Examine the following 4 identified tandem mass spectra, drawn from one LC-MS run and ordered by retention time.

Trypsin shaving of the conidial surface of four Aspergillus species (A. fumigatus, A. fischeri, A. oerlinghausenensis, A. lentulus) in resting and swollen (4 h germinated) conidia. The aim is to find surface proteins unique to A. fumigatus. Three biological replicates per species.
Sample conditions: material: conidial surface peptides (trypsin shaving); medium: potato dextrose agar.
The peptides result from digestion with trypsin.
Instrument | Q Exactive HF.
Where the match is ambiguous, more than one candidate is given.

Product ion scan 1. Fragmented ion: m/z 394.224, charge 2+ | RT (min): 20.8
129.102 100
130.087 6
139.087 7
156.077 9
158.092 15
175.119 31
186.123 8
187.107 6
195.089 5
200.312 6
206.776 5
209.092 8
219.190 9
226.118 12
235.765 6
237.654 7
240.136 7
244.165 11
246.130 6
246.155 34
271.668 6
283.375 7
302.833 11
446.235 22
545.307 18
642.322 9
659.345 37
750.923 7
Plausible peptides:
1. KNVAEAR 99%
Bonds covered: 5 of 6
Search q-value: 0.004
From protein: Hydrophobic surface binding protein A-domain-containing protein (ALT_0314, A0AAN6BRX2)
Location: 37-43
Annotation:
y1-NH3	158.092
y1	175.119
b2-NH3	226.118
y2	246.155
y4	446.235
y5	545.307
y6-NH3	642.322
y6	659.345

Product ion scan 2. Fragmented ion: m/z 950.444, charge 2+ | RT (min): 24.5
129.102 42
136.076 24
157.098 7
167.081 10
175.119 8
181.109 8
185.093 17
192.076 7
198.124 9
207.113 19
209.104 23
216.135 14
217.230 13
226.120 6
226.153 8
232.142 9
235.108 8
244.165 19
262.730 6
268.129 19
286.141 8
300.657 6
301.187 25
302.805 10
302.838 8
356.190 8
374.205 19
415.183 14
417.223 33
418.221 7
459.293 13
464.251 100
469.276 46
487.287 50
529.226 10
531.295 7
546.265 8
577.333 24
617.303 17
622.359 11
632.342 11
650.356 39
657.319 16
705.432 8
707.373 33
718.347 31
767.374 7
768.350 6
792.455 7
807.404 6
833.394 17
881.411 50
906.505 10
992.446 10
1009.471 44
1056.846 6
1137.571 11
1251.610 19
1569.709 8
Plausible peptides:
1. YAPSTENKQYTAEGQGR 99%
Bonds covered: 11 of 16
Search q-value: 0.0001
Annotation:
Imm-Y	136.076
y1	175.119
a2	207.113
y2	232.142
b2	235.108
int. PST-H2O	268.129
int. PST	286.141
int. PSTE	415.183
y4	417.223
int. PSTEN	529.226
y5	546.265
y6	617.303
int. PSTENK	657.319
y7	718.347
y15++	833.394
y8	881.411
y9-NH3	992.446
y9	1009.471
y10	1137.571
y11	1251.610

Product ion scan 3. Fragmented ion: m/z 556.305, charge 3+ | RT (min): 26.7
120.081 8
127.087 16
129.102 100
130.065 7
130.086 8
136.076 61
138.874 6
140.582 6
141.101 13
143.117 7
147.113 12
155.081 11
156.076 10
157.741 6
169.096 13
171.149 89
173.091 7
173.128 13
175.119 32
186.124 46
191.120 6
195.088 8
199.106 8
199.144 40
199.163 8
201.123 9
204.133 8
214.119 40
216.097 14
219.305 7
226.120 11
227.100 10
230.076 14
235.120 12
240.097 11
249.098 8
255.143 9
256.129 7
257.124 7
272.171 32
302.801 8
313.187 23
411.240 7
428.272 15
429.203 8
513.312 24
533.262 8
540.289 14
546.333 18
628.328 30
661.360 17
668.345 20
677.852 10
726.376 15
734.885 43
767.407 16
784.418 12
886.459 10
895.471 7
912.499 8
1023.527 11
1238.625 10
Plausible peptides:
1. VVNVSQQQVQERPR 99%
Bonds covered: 8 of 13
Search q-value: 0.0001
From protein: 40S ribosomal protein S17 (Aud_001004, A0A8H3SAC1)
Location: 123-136
Annotation:
a2	171.149
y1	175.119
int. VN-CO	186.124
b2	199.144
int. VN	214.119
int. SQ	216.097
y2-NH3	255.143
int. QQ	257.124
y2	272.171
b3	313.187
y3	428.272
y4-NH3	540.289
y10++	628.328
y5-NH3	668.345
y12-NH3++	726.376
y12++	734.885
y13++	784.418
y7-NH3	895.471
y7	912.499
y8-NH3	1023.527
y10-NH3	1238.625

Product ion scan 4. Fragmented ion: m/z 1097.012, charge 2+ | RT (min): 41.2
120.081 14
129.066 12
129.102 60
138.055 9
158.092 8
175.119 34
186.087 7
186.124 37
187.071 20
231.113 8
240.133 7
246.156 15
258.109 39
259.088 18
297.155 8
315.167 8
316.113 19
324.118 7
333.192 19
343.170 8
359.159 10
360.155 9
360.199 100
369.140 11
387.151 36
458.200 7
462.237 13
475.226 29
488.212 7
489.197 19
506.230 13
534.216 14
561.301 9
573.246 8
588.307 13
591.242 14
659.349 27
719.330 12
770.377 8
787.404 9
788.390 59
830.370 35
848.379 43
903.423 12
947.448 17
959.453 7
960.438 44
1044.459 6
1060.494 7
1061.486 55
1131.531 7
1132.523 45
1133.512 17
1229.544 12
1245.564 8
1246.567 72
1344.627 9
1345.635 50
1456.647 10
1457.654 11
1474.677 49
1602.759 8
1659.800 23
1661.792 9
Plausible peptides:
1. AGEEFGKEVNATGDEAIN[Deamidated]NAR 90%
Bonds covered: 19 of 20
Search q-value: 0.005
Annotation:
Imm-F	120.081
b2	129.066
y1-NH3	158.092
y1	175.119
int. NA	186.087
int. GK	186.124
int. GE	187.071
y2	246.156
b3	258.109
int. GKE-H2O	297.155
int. GKE	315.167
int. GEE	316.113
int. FGK	333.192
y3-NH3	343.170
y3	360.199
b4-H2O	369.140
b4	387.151
y4-NH3	458.200
int. EFGK	462.237
y4	475.226
b5	534.216
y5	588.307
b6	591.242
y6	659.349
b7	719.330
y7-H2O	770.377
y7	788.390
b8-H2O	830.370
b8	848.379
y8	903.423
b9	947.448
y18-H2O++	959.453
y9	960.438
b10-NH3	1044.459
b10	1061.486
b11	1132.523
y12-NH3	1229.544
y12	1246.567
y13	1345.635
y14-NH3	1457.654
y14	1474.677
y15	1602.759
y16	1659.800